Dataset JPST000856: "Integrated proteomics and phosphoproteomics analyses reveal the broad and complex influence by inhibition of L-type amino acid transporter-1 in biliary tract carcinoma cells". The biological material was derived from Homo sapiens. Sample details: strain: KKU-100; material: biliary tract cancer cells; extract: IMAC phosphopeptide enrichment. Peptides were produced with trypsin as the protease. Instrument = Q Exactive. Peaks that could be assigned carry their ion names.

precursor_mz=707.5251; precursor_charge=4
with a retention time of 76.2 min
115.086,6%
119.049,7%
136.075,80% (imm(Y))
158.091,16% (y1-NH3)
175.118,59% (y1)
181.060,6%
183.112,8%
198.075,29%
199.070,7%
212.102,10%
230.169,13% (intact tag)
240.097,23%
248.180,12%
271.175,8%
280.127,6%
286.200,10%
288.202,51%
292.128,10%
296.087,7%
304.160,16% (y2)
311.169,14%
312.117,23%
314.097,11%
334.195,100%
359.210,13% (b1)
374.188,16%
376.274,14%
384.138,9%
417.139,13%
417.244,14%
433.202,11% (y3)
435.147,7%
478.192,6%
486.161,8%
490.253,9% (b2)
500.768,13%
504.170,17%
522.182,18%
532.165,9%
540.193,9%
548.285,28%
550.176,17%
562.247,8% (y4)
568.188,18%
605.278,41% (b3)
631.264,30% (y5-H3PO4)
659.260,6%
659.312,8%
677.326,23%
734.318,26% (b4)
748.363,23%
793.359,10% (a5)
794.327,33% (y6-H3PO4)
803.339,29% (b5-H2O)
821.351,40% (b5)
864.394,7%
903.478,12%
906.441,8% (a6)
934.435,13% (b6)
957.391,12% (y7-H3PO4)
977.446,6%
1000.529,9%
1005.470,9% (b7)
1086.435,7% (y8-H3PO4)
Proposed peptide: (+229.16)-EMDESLANLS(+79.97)EDEYYS(+79.97)EEER
Confidence in the match: near certain
Formula: C108[13C]4H170N25[15N]O53P2S
Precursor error: +0.2 ppm
Cleavages seen: 11 of 19
Taxon: Homo sapiens